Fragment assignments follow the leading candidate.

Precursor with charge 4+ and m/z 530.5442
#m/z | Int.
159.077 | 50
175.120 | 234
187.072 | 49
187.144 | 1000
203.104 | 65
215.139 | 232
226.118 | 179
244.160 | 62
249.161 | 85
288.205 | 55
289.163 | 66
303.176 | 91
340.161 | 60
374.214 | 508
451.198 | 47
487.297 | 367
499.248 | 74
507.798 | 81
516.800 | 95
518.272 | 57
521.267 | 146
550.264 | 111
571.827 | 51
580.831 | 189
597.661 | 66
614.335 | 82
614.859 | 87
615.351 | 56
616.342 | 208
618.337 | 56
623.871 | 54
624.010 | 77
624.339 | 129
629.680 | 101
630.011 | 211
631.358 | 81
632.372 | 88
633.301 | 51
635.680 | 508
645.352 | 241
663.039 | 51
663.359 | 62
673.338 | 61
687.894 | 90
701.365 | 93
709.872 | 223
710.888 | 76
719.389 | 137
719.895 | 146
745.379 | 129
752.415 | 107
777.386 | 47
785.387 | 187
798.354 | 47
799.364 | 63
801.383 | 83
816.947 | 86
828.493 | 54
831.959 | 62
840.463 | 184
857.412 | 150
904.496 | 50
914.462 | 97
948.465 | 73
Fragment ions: y1 = 175.120, a2 = 187.144, b2 = 215.139, int(PQ) = 226.118, y2 = 303.176, int(PQN) = 340.161, y3 = 374.214, y4 = 487.297, b9-H2O 2+ = 507.798, b9 2+ = 516.800, b11-H2O 2+ = 614.859, b11-NH3 2+ = 615.351, y5 = 616.342, b11 2+ = 623.871, y16 3+ = 635.680, b12 2+ = 687.894, y12-NH3 2+ = 710.888, y12 2+ = 719.389, y12 2+ isotope = 719.895, y6 = 745.379, b13 2+ = 752.415, b14 2+ = 816.947, y14-NH3 2+ = 831.959, y14 2+ = 840.463, y15 2+ = 904.496
Top candidate: TLPQNKPRPLTQEEIAQR
Confidence: near certain
Could also be: -
Calculated mass: 2118.1546 Da; Intensity explained: 57%

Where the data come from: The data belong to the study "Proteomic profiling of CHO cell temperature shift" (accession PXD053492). The sample was taken from Cricetulus griseus. Digestion of the proteins employed trypsin. Acquired on Orbitrap Eclipse with HCD.